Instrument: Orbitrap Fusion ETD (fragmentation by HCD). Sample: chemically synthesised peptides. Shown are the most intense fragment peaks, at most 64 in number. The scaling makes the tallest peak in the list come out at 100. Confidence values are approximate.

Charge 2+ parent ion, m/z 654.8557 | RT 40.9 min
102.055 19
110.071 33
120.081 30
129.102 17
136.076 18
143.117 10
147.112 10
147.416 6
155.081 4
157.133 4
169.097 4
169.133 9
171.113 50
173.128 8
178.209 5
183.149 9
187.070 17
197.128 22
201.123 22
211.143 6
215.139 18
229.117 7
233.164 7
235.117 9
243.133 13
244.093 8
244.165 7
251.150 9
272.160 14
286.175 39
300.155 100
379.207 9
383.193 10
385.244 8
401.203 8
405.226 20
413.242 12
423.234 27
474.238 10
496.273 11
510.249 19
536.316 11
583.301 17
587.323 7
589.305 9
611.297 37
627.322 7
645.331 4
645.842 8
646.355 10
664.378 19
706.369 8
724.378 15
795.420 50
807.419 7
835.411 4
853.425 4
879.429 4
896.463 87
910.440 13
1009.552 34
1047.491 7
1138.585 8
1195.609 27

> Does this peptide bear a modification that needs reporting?
No.

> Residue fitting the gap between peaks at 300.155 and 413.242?
Measured gap 113.087 versus residue mass 113.084: a match to leucine or isoleucine (L/I).

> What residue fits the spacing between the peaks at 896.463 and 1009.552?
For a gap of 113.089, the match is leucine or isoleucine (L/I), with residue mass 113.084.

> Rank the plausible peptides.
  LGELTMQLHPVA	99%

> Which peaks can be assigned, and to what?
  286.18 y3
  423.23 y4
  536.32 y5
  664.38 y6
  795.42 y7
  896.46 y8
  1009.55 y9
  1138.59 y10
  1195.61 y11
  171.11 b2
  300.16 b3
  413.24 b4
  645.33 b6
  405.23 y4-H2O
  879.43 y8-NH3
  589.31 y11-H2O^2
  496.27 b5-H2O
  627.32 b6-H2O
  143.12 a2
  272.16 a3
  385.24 a4
  645.84 p-H2O^2
  169.13 PV-CO internal
  187.07 GE internal
  197.13 PV internal
  215.14 LT internal
  235.12 HP internal
  243.13 EL internal
  251.15 LH internal
  379.21 QLH internal
  401.20 GELT internal
  474.24 LTMQ internal
  510.25 MQLH internal
  102.06 imm. E
  110.07 imm. H

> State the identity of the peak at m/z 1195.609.
For m/z 1195.609, the assignment is y11: the last 11 residues (GELTMQLHPVA), charge 1+.